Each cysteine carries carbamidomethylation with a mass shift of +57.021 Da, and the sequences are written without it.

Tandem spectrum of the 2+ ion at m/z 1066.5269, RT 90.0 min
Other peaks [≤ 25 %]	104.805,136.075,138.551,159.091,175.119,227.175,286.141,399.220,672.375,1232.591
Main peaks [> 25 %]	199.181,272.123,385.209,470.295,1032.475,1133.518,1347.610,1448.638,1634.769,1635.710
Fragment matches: 175.119 y1+, 672.375 y6+, 1032.475 y9+, 1133.518 y10+, 1232.591 y11+, 1347.610 y12+, 1448.638 y13+, 1634.769 y14+, 227.175 b2+, 399.220 b4+, 199.181 a2+, 272.123 int. DGV, 159.091 imm. W
Possible peptides: {"LIDGVWTDVTCAEAANQIR": "99%"}
Modifications: only the fixed ones
Elemental formula: C91H146N26O31S
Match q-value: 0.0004

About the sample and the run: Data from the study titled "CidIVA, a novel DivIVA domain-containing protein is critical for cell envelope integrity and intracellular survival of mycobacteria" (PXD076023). The study examines the function of DivIVA-domain proteins of Mycobacterium smegmatis, here the interaction partners of Msm5083 in lipid biogenesis. Anti-FLAG immunoprecipitates from a strain expressing 3XFLAG-tagged Msm5083 and from a control strain carrying the empty 3XFLAG vector, both grown 12 h, were compared in four biological replicates each. Proteins were digested with trypsin. Fragmentation was carried out by HCD, with orbitrap as the instrument.